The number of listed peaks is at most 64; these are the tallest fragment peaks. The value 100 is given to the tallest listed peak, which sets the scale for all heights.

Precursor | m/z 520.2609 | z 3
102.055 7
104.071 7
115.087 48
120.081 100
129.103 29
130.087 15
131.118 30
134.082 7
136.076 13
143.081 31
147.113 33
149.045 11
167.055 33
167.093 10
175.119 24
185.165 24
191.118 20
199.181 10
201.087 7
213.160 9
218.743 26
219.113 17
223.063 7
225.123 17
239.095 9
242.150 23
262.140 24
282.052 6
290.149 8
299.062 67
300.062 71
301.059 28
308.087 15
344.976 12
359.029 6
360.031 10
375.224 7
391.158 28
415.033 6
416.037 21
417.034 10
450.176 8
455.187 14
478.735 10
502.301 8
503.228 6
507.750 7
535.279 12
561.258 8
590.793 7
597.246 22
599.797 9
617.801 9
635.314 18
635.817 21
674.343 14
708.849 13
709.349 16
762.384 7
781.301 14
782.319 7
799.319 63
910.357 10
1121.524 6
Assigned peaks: 120.081 -> imm F, 115.087 -> a2, 147.113 -> y1, 143.081 -> b2, 129.103 -> y1-18, 262.140 -> y2, 635.817 -> y10^2+ isotope, 635.314 -> y10^2+, 709.349 -> y11^2+ isotope, 130.087 -> y1-17, 708.849 -> y11^2+, 535.279 -> y8^2+, 478.735 -> y7^2+, 599.797 -> y9^2+, 290.149 -> b3, 375.224 -> y3, 102.055 -> imm E, 590.793 -> y9-18^2+, 762.384 -> y6
Possible identities:
* AAFAELH(+57.02)NC(+57.02)IIDK [90%]
Chemical formula: C68H107N19O21S
Calculated mass: 1557.7610 Da
Error: -0.1 ppm
Backbone bonds with an ion: 9 of 12
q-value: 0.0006

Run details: The biological source of the sample is Homo sapiens. Experimental condition: material: CD4+ T helper cells (TH0 culture); treatment: UV crosslinking; extract: oligo-dT RNA interactome capture eluate, RNase treated. The proteins were cleaved with trypsin. MS/MS on Q Exactive HF, fragmentation by HCD.